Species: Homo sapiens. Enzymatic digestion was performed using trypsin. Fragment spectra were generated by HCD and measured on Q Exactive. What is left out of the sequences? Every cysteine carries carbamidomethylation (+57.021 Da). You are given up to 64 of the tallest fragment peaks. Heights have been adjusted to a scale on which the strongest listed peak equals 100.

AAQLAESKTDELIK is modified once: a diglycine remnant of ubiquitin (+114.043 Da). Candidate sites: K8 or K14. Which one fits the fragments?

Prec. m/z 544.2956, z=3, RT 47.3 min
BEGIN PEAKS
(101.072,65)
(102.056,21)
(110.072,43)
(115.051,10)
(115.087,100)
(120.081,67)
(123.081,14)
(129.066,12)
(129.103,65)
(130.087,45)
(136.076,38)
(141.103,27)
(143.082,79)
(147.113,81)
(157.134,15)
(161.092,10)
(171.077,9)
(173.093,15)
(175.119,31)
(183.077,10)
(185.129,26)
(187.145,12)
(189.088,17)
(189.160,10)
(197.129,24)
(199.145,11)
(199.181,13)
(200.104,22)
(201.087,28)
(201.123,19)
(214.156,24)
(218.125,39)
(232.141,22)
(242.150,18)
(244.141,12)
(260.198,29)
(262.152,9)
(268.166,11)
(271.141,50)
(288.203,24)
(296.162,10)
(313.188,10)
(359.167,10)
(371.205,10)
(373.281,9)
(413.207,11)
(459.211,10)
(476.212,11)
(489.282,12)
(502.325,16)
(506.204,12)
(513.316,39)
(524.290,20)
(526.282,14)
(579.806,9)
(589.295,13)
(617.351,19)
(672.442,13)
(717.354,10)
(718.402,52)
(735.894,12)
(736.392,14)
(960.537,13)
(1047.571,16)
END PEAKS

On the basis of y1 at 147.113, y2 at 260.198 and y6 at 718.402, the site that fits is K8, not K14. The modification is on K8: AAQLAESK(gg)TDELIK.

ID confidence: 99%
Fragment matches:
y1 +K: 147.113
y2 +I: 260.198
y3 +L: 373.281
y3++: 187.145
y4 +E: 502.325
y5 +D: 617.351
y6 +T: 718.402
y7 +K(gg): 960.537
y8 +S: 1047.571
y8++: 524.290
b2 +AA: 143.082
b3 +Q: 271.141
y1-H2O: 129.103
y1-NH3: 130.087
y9-H2O++: 579.806
y12-H2O++: 735.894
y12-NH3++: 736.392
a2: 115.087
int. AQL: 313.188
int. TDEL: 459.211
immonium Q: 101.072
immonium E: 102.056